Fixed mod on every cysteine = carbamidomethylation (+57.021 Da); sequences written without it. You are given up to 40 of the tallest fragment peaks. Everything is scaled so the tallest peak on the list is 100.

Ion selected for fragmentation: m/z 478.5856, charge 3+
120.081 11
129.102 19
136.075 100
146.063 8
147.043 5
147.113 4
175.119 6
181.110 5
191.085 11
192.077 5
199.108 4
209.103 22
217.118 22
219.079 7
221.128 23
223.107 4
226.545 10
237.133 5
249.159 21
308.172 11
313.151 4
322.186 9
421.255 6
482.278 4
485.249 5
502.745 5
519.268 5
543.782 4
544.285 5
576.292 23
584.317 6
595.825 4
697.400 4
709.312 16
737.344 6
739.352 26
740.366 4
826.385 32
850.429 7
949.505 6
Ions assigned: 136.075 [Y immonium]; 199.108 [y2-H2O]; 217.118 [y2]; 249.159 [a2]; 308.172 [int. AHV]; 313.151 [y3-H2O]; 322.186 [int. IAH]; 421.255 [int. IAHV]; 485.249 [b4]; 543.782 [y9++]; 544.285 [y9++ isotope]; 584.317 [b5]; 697.400 [b6]; 737.344 [y6]; 850.429 [y7]; 949.505 [y8]
Peptide matches: {"YIAHVIYKDNPT": 0.90}
Modified residues: none | Elemental formula: C67H100N16O19 | Monoisotopic mass: 1432.7351 Da | Precursor mass error: -0.1 ppm | Intensity explained: 46% | Backbone bonds with an ion: 5 of 11 | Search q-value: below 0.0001 | Protein match: ABC-type dipeptide transport system, periplasmic component (Ferpe_0409, H9UAK6) | Taxon: Fervidobacterium pennivorans | Neutral mass: 1432.735 Da | Order not shown by the fragments: Y1-A3, Y7-N10, P11-T12

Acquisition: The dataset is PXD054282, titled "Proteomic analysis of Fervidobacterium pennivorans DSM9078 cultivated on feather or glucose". Derived from Fervidobacterium pennivorans DSM 9078. Sample conditions: strain: DSM 9078; genome: CP003260. enzyme=trypsin. The instrument used was Orbitrap Exploris 480.